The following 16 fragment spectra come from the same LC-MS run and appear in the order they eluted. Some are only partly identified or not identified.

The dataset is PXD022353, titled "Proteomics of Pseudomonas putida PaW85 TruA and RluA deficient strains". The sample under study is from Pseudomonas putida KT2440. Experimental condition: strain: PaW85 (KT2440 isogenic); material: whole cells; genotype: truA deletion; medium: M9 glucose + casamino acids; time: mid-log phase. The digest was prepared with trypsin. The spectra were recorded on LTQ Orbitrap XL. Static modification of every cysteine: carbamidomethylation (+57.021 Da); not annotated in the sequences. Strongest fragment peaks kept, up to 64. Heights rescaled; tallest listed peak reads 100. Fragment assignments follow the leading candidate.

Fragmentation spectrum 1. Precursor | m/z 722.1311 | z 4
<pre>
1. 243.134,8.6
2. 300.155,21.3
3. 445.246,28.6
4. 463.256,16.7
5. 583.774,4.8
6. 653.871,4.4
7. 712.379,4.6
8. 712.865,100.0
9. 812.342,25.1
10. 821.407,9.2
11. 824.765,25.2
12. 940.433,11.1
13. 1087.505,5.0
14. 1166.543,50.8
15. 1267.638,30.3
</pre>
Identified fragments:
- y10, 1166.543
- y10++, 583.774
- y14++, 821.407
- y22+++, 824.765
- b3 +ADL, 300.155
- b9++, 445.246
Ranking:
- ADLIGPGKHQLIPLHQPQTDTYQSAR picked at isotope +1, tentative

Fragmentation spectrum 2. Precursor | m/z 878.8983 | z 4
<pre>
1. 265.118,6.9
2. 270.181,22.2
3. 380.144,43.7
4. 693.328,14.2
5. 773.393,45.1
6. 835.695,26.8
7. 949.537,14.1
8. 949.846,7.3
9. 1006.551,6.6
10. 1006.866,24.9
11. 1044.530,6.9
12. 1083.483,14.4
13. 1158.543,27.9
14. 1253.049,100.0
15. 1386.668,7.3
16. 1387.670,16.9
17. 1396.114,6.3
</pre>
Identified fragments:
- y6, 693.328
- y21++, 1253.049
- y21+++, 835.695
- b2 +TY, 265.118
- b3 +D, 380.144
Ranking:
- TYDLEVWVPSQDKYREISSCSNCGDFQAR picked at isotope +2, tentative

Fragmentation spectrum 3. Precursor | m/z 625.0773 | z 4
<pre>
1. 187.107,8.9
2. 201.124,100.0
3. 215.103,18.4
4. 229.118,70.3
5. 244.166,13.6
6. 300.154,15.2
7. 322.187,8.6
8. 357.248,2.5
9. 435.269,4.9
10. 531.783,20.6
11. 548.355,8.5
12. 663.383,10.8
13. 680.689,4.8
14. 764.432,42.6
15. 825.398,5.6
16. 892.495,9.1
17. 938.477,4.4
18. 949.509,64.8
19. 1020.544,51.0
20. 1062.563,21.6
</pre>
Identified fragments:
- y2 +PK, 244.166
- y3 +L, 357.248
- y10, 1062.563
- y10++, 531.783
- y18++, 1020.544
- y18+++, 680.689
- b2 +VD, 215.103
- b7, 825.398
- a2, 187.107
- int AID, 300.154
- int HAI, 322.187
Ranking:
- VDIEPDRVYVFTPDGHAIDLPK picked at isotope +1, good
Mods: none | Elemental formula: C114H174N28O35 | Intensity explained: 35% | Cleavages seen: 6 of 21 | Protein: GTP pyrophosphokinase (relA, Q88MB8) | Order not shown by the fragments: V1-D2, I3-E4, P5-R7, V8-T12, P13-D19, P21-K22

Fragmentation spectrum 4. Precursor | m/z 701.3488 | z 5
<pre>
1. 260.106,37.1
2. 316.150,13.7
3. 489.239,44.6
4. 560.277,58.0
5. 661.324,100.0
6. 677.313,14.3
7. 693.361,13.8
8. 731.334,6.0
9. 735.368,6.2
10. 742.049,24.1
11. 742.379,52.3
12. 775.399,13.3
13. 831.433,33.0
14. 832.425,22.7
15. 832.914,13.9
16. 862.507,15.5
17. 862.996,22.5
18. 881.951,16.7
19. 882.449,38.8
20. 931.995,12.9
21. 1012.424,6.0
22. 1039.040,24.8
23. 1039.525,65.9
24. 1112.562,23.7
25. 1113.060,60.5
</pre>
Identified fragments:
- y4, 489.239
- y5 +A, 560.277
- y6 +T, 661.324
- y8 +GL, 831.433
- b12++, 735.368
- b11-NH3++, 677.313
Ranking:
- QHQFDKVEMVQVVEPSKSMEALEGLTANAER picked at isotope +2, tentative
- QHQFDKVEMVQVVEPAKSM[+15.9949]EALEGLTANAER picked at isotope +2, speculative

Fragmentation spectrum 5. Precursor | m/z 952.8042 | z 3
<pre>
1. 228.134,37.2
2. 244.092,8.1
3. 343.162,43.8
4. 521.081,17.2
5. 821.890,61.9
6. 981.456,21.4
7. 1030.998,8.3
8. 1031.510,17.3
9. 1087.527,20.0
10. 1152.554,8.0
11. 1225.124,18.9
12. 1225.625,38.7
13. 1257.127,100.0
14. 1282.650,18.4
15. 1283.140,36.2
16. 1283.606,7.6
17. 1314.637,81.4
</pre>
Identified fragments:
- y17++, 981.456
- y18++ +V, 1030.998
- y19++ +I, 1087.527
- y22++ +PLE, 1257.127
- y23++ +D, 1314.637
- b2 +VQ, 228.134
- b3 +D, 343.162
- y22-CH4SO++, 1225.124
- int QD, 244.092
- y22-CH4SO++ isotope, 1225.625
Ranking:
- VQDPLEIVGLRDTTTTTCTGVEM[+15.9949]FR picked at isotope +1, tentative
- VQDPLEIVGLRETSTTTCTGVEM[+15.9949]FR picked at isotope +1, speculative

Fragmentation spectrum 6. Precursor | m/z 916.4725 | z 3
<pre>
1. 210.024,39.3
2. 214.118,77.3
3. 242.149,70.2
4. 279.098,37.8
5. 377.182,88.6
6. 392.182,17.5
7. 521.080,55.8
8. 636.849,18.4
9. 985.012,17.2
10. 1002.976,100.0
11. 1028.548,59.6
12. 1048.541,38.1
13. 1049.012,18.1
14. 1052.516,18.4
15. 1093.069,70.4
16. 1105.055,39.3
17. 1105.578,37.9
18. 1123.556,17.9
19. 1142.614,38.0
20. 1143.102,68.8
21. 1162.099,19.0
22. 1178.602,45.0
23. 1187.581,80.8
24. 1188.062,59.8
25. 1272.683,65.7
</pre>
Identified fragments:
- y18++, 1028.548
- y19++ +E, 1093.069
- b2 +YD, 279.098
- b3 +L, 392.182
- int VGG, 214.118
- int VGGY, 377.182
Ranking:
- YDLAVESPEYVKELVTHHVGGYLK picked at isotope +1, good
Mods: none | Elemental formula: C127H192N30O38 | Intensity explained: 29% | Cleavages seen: 4 of 23 | Protein: UPF0313 protein PP_4872 (PP_4872, Q88DF3) | Order not shown by the fragments: Y1-D2, A4-V5, S7-K24

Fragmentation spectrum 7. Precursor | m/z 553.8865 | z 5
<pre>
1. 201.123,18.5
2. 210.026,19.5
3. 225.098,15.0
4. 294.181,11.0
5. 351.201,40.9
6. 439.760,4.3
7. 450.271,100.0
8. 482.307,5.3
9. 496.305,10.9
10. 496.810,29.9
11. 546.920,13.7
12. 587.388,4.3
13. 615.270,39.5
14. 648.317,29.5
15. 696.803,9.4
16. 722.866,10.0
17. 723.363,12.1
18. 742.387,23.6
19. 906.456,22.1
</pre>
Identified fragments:
- y2 +FK, 294.181
- y3 +G, 351.201
- y4 +V, 450.271
- b2 +SH, 225.098
- b6, 742.387
- b10++, 615.270
- b11++ +Y, 696.803
- int TV, 201.123
Ranking:
- SHKIEFPCDDYPIKVIGDTVVGFK picked at isotope +1, good
Mods: only the fixed ones | Elemental formula: C127H194N30O37S | Intensity explained: 61% | Cleavages seen: 7 of 23 | Protein: UPF0250 protein PP_4802 (PP_4802, Q88DM3) | Order not shown by the fragments: S1-H2, K3-F6, P7-D10, P12-V20, F23-K24

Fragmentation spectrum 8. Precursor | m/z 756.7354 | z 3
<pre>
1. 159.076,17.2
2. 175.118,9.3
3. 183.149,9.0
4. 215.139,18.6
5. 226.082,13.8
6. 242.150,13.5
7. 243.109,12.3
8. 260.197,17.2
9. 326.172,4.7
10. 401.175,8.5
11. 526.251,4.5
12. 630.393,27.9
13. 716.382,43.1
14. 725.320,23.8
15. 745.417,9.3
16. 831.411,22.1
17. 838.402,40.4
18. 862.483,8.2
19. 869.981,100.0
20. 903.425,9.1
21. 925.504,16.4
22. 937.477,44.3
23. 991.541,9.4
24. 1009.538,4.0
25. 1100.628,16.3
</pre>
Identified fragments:
- y2 +LK, 260.197
- y5 +VRD, 630.393
- y6 +D, 745.417
- y9 +ELL, 1100.628
- y15++, 869.981
- b2 +SA, 159.076
- b4 +QN, 401.175
- y16-NH3++, 925.504
- int QN, 243.109
- int PLD, 326.172
- int PLDAE, 526.251
Ranking:
- SAQNQPLDAEIELLDVRDLK picked at isotope +1, good
Mods: none | Elemental formula: C97H163N27O35 | Intensity explained: 47% | Cleavages seen: 7 of 19 | Protein: Motility protein fimV (fimV, Q88LE1) | Order not shown by the fragments: S1-A2, Q3-N4, P6-I11, E12-L14, V16-D18, L19-K20

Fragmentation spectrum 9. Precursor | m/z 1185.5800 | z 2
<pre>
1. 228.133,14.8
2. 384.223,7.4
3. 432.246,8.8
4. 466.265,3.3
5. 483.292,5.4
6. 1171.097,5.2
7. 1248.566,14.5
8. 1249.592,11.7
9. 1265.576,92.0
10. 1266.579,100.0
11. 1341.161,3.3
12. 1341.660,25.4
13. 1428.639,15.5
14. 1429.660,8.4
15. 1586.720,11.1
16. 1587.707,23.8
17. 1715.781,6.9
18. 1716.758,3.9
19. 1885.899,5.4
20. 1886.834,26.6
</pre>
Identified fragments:
- y11, 1265.576
- y12 +Y, 1428.639
- y14 +GT, 1586.720
- b4, 384.223
- b5 +V, 483.292
- b5-NH3, 466.265
- y11 isotope, 1266.579
Ranking:
- GVINVGLEGTYPPFSFQDENGK picked at isotope +2, good
Mods: none | Elemental formula: C107H158N26O35 | Intensity explained: 60% | Cleavages seen: 5 of 21 | Protein: Periplasmic cystine-binding protein (fliY, Q88RA6) | Order not shown by the fragments: G1-N4, G6-E8, G9-T10, P12-K22

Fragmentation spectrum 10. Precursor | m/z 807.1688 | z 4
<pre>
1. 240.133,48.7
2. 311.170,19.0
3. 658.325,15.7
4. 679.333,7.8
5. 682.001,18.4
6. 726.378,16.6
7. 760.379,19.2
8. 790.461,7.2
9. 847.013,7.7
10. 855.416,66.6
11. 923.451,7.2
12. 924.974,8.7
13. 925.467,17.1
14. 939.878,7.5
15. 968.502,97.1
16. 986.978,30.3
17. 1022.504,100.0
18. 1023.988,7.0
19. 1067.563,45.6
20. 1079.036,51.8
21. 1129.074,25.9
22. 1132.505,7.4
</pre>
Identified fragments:
- y6, 726.378
- y7 +E, 855.416
- y8 +L, 968.502
- y9 +V, 1067.563
- b19++, 986.978
- b19+++, 658.325
- b20++ +A, 1022.504
- b20+++, 682.001
- b21++ +L, 1079.036
Ranking:
- ASRPWDKGRDGFVLSDGAGALVLEELEHAK picked at isotope +2, tentative

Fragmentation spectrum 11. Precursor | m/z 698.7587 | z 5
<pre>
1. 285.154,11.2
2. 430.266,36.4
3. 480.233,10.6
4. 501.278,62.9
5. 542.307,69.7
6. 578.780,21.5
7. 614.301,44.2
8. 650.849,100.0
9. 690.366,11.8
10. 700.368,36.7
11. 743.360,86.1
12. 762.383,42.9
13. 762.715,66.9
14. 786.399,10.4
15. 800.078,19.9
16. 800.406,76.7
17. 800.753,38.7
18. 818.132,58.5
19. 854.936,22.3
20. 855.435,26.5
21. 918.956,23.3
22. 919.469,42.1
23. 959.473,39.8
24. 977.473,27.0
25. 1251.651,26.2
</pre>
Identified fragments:
- y6, 542.307
- y11++, 578.780
- y12++ +A, 614.301
- y17++, 854.936
- y22+++, 762.383
- y23+++ +L, 800.078
- y27+++, 959.473
- b7, 743.360
- y22+++ isotope, 762.715
- y17++ isotope, 855.435
Ranking:
- RAVADTEYSVLNDVFTGPTLIAFSNEHPGAAAR, tentative
- RAVEGTEYSVLNDAFKGPTLIAFSNEHPGAAAR picked at isotope +1, speculative

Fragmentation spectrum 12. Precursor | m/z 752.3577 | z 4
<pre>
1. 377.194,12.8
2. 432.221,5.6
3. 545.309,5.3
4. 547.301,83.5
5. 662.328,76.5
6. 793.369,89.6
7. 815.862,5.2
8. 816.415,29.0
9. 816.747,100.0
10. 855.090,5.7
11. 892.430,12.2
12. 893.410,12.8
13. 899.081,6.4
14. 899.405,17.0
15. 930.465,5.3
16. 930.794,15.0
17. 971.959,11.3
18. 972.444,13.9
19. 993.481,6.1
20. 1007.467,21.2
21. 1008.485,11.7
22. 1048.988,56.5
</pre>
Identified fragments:
- y3 +AMR, 377.194
- y5 +GL, 547.301
- y6 +N[+0.9840], 662.328
- y7 +M, 793.369
- y8 +V, 892.430
- y9 +T, 993.481
- b20++, 971.959
- b21++ +A, 1007.467
- b22-H2O++, 1048.988
Ranking:
- GAALSAAGMDRVTGDHMGMLATVMN[+0.9840]GLAMR, tentative

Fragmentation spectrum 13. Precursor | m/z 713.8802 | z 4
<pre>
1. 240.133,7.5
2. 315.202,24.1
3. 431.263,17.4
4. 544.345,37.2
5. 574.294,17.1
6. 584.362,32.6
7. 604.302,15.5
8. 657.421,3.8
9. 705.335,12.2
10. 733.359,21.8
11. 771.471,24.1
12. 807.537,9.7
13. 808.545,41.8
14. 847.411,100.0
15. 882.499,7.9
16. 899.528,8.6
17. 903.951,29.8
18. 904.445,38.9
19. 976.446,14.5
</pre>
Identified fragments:
- y5, 431.263
- y6 +L, 544.345
- y7 +L, 657.421
- y8 +N, 771.471
- y9 +Q, 899.528
- b13++, 733.359
- b15++ +ID, 847.411
- b16++ +L, 903.951
- y9-NH3, 882.499
- b3-H2O, 240.133
- b16++ isotope, 904.445
Ranking:
- VSAVLQHVHSN[+0.9840]YEIDLFQNLLAAAAK, tentative
- VSAVLQ[+0.9840]HVHSNYEIDLFQNLLAAAAK, speculative
Protein: Alanine--tRNA ligase (alaS, Q88EI8)

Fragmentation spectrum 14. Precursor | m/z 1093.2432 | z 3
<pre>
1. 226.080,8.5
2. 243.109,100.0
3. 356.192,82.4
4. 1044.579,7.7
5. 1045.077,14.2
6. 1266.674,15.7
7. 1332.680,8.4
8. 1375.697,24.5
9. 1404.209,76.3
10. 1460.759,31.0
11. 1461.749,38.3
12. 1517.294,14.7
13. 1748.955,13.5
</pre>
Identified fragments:
- y20++, 1044.579
- y24++, 1266.674
- y26++ +SM, 1375.697
- y27++ +G, 1404.209
- y28++ +L, 1460.759
- y29++ +L, 1517.294
- b2 +NQ, 243.109
- b3 +L, 356.192
- b2-NH3, 226.080
- y20++ isotope, 1045.077
Ranking:
- NQLLGSMTDEVGALVLGNNYKQTQALSLAAR picked at isotope +2, speculative
- NQLLGSMTDEVAGLVLGNNYKQTQALSLAAR picked at isotope +2, speculative

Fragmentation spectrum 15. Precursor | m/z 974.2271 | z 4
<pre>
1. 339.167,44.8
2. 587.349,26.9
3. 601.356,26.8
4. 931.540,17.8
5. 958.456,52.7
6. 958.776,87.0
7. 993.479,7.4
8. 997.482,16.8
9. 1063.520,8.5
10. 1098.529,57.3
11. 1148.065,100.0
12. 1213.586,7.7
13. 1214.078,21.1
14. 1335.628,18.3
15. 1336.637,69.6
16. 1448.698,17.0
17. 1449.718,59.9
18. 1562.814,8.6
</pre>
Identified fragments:
- y6, 601.356
- y14, 1449.718
- b18++, 997.482
- b20++ +MA, 1098.529
- b21++ +V, 1148.065
Ranking:
- DLAFKDGVIPAAQIHQCEMAVM[+15.9949]ADNFACVAPTASLI picked at isotope +3, tentative

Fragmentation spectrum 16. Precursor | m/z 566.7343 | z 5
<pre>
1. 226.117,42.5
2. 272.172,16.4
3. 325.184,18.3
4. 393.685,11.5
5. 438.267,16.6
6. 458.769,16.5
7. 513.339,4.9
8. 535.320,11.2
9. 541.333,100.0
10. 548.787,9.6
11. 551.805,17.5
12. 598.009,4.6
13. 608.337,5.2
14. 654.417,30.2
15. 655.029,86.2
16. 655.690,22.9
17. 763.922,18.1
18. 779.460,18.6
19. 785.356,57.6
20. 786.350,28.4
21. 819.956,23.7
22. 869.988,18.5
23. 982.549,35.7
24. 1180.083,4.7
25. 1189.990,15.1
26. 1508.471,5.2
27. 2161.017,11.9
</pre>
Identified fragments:
- y7++, 458.769
- y9++ +AD, 551.805
- y10++ +I, 608.337
- y13++ +IYF, 819.956
- y16+++ +PQV, 655.029
- b5, 541.333
- b6 +I, 654.417
- a5, 513.339
- int PQ, 226.117
- int PQV, 325.184
- int LPQV, 438.267
- int PLPQV, 535.320
Ranking:
- KGIELIPLPQVIYFIADHKYVTLR picked at isotope +3, good
Mods: none | Elemental formula: C136H216N32O33 | Intensity explained: 57% | Cleavages seen: 7 of 23 | Protein: Positive alginate biosynthesis regulatory protein (algR, Q88RE6) | Order not shown by the fragments: K1-L5, P7-L8, P9-V11, I12-F14, A16-D17, H18-R24